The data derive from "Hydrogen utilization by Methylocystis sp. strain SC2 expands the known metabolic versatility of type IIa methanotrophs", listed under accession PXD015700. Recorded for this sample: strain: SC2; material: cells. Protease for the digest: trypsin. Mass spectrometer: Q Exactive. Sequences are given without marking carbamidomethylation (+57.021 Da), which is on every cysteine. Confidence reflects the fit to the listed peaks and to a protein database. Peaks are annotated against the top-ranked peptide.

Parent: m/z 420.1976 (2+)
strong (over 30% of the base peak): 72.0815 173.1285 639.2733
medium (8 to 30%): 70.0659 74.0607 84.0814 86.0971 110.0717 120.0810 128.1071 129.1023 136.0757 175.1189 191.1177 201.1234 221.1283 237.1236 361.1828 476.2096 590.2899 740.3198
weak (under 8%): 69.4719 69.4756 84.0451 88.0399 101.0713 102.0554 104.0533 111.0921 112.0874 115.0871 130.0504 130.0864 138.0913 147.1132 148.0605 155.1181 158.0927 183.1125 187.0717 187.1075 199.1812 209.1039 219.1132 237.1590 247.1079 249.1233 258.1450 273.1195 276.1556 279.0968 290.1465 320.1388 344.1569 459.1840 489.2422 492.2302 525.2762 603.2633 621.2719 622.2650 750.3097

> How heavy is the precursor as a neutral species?
From (m/z − 1.00728) × 2 we get 838.381 Da.

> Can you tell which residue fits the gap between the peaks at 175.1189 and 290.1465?
The gap comes to 115.0276. The residue that fits is aspartate (D), residue mass 115.0269.

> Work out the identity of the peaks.
y1 +R at 175.1189, y2 +D at 290.1465, y3 +A at 361.1828, y4 +D at 476.2096, y5 +Y at 639.2733, y5^2 at 320.1388, y6 +T at 740.3198, b2 +VT at 201.1234, y1-17 at 158.0927, y2-17 at 273.1195, y3-17 at 344.1569, y4-17 at 459.1840, b2-18 at 183.1125, a2 at 173.1285, int. DA at 187.0717, int. YD at 279.0968, imm V at 72.0815, imm T at 74.0607, imm D at 88.0399, imm R-17 at 112.0874, imm Y at 136.0757

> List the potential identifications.
1. VTYDADR | 99%

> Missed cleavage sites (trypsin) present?
Missed sites: 0.

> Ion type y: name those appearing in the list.
y1, y2, y3, y4, y5 and y6.

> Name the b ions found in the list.
b2.

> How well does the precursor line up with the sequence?
The computed m/z is 420.1983; the error is therefore -1.7 ppm.